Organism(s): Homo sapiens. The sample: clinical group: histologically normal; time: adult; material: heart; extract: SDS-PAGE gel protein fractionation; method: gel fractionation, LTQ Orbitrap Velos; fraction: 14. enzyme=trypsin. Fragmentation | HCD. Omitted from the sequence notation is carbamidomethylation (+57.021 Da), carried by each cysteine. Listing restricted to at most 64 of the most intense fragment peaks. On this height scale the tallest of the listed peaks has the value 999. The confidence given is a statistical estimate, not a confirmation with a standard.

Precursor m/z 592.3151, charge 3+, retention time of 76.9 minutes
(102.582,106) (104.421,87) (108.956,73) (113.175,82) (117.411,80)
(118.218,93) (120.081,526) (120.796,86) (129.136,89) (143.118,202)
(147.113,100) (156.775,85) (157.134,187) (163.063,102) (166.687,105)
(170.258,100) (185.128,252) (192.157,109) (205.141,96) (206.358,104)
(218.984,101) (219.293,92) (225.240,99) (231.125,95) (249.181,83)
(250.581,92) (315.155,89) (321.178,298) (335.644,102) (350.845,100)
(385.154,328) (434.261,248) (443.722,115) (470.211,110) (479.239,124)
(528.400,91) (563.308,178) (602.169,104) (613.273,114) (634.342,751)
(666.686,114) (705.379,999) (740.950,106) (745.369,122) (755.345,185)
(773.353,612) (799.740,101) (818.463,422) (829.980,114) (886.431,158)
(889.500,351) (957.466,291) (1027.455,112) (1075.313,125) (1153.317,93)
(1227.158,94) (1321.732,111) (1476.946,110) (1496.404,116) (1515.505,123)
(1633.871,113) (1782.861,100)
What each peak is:
y7: 705.379
y6: 634.342
b7: 773.353
y8: 818.463
y9: 889.500
b3-18: 385.154
y3: 321.178
b9: 957.466
AL internal: 185.128
y4: 434.261
AL-28 internal: 157.134
b7-18: 755.345
y5: 563.308
b8: 886.431
y1: 147.113
Peptide candidates:
1. [+43.0058]-EVMLDAALALAAEISSK, 0.99
Mods: carbamylation on the N-terminus | Formula: C76H131N19O27S | Calculated mass: 1773.9183 Da | Error: +2.9 ppm | Explained intensity: 50% | Protein's organism: Homo sapiens | Order not fixed by the main ion series: E1-A7